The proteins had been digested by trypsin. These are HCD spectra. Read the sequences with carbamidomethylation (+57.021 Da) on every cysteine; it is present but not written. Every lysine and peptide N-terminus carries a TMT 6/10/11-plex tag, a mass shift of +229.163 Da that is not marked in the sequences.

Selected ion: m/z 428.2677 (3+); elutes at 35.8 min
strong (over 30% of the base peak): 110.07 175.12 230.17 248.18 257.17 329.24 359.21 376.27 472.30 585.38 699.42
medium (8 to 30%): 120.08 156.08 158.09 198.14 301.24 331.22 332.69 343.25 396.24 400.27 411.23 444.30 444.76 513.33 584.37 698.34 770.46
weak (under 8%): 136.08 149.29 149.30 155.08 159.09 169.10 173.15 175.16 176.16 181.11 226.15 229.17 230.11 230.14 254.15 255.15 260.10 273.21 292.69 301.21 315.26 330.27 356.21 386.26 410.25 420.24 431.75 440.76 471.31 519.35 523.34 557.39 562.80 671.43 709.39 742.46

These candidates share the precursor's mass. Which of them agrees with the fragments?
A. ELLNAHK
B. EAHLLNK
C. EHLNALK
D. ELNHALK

Answer: A
Count the b and y ions that match: 10 for A, 2 for B, 2 for C and 3 for D.

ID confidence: 95%
Fragment ions:
  376.27 y1
  513.33 y2
  257.17 y2 2+
  584.37 y3
  292.69 y3 2+
  359.21 b1
  472.30 b2
  585.38 b3
  699.42 b4
  770.46 b5
  331.22 a1
  444.30 a2
  557.39 a3
  671.43 a4
  742.46 a5
  110.07 immonium H
  230.17 tag ion